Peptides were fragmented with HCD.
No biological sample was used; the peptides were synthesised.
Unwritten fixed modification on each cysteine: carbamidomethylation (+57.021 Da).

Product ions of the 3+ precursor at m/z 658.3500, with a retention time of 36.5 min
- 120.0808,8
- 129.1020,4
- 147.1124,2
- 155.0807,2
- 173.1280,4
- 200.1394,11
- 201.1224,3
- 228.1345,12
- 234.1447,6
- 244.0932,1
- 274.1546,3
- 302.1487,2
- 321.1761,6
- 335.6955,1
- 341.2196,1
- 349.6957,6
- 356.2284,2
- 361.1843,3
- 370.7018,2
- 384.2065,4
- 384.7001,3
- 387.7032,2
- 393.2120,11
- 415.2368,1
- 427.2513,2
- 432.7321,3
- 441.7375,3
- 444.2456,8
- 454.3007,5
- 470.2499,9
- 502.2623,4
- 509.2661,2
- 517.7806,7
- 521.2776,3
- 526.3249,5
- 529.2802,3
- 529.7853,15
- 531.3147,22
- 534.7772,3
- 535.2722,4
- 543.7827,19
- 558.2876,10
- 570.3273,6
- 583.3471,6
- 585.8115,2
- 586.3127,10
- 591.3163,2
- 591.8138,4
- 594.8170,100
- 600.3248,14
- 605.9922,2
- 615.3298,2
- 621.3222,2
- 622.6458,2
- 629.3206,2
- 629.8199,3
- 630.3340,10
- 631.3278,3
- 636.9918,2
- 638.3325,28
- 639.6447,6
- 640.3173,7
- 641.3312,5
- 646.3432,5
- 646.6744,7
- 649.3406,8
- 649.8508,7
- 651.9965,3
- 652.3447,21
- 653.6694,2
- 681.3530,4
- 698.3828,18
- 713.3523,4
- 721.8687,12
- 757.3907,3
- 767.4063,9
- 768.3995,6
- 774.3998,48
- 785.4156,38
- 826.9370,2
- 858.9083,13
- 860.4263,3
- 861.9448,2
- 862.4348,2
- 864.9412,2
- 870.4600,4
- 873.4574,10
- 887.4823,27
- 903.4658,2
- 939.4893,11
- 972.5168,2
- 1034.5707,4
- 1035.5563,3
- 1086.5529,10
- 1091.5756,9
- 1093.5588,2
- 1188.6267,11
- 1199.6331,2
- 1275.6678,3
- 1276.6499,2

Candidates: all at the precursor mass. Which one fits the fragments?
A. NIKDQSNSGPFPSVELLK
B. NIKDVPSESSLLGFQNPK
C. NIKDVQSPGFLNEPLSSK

C (NIKDVQSPGFLNEPLSSK).

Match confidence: 0.99
Peak annotations:
594.8170: y11²⁺
774.3998: y7
785.4156: b7
638.3325: y12²⁺
887.4823: y8
531.3147: y5
652.3447: parent-H2O³⁺
543.7827: b10²⁺
698.3828: b6
600.3248: b11²⁺
228.1345: b2
721.8687: b13²⁺
200.1394: a2
939.4893: b9
1188.6267: y11
393.2120: b7²⁺
1086.5529: b10
873.4574: y16²⁺
470.2499: b9²⁺
1091.5756: y10
767.4063: b7-H2O
444.2456: y8²⁺
120.0808: F immonium
517.7806: y9²⁺
321.1761: y3
570.3273: b5
349.6957: b6²⁺
234.1447: y2
173.1280: internal LS-CO
870.4600: b16²⁺
591.8138: b11-NH3²⁺
384.2065: b7-H2O²⁺
681.3530: b6-NH3
713.3523: b13-NH3²⁺
535.2722: b10-NH3²⁺
129.1020: y1-H2O
384.7001: b7-NH3²⁺
441.7375: b8²⁺
629.8199: y12-NH3²⁺
201.1224: internal LS
432.7321: b8-H2O²⁺
1275.6678: y12
534.7772: b10-H2O²⁺
529.2802: internal PGFLN
591.3163: b11-H2O²⁺
302.1487: internal PGF
387.7032: y7²⁺
147.1124: y1
826.9370: b15²⁺
356.2284: b3
1199.6331: b11
864.9412: y16-NH3²⁺
861.9448: b16-NH3²⁺
155.0807: internal PG
585.8115: y11-H2O²⁺
509.2661: y9-NH3²⁺
244.0932: internal NE
415.2368: internal PGFL